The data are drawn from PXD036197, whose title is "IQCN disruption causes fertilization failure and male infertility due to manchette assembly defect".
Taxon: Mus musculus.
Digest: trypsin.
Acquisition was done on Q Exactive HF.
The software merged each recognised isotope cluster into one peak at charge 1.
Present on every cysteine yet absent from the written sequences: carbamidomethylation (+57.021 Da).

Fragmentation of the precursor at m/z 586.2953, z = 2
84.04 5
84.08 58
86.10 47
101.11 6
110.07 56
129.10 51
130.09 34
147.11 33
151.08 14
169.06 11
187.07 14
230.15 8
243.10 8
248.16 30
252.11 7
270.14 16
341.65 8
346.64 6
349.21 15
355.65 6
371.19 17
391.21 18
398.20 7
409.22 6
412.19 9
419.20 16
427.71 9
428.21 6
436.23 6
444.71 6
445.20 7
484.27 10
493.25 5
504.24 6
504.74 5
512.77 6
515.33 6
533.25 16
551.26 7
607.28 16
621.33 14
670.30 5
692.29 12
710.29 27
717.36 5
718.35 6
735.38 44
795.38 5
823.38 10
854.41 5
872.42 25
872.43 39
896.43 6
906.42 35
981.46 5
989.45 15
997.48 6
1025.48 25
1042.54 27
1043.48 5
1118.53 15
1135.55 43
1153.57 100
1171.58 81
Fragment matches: y1 +K at 147.11; y2 +T at 248.16; y8 at 1043.48; b4 at 504.24; b8 at 1025.48; y1-18 at 129.10; y1-17 at 130.09; y2-18 at 230.15; b7-18 at 906.42; a1 at 101.11; a8 at 997.48; precursor at 1171.58; imm. K-17 at 84.08; imm. L/I at 86.10
Candidate peptides:
  KLM(ox)DLCFTK - 98%
Calculated mass: 1170.5777 Da
Bond coverage: 4 of 8
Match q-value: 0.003
From protein: Sodium bicarbonate cotransporter 3 (Slc4a7, Q8BTY2)
Measured neutral mass: 1170.576 Da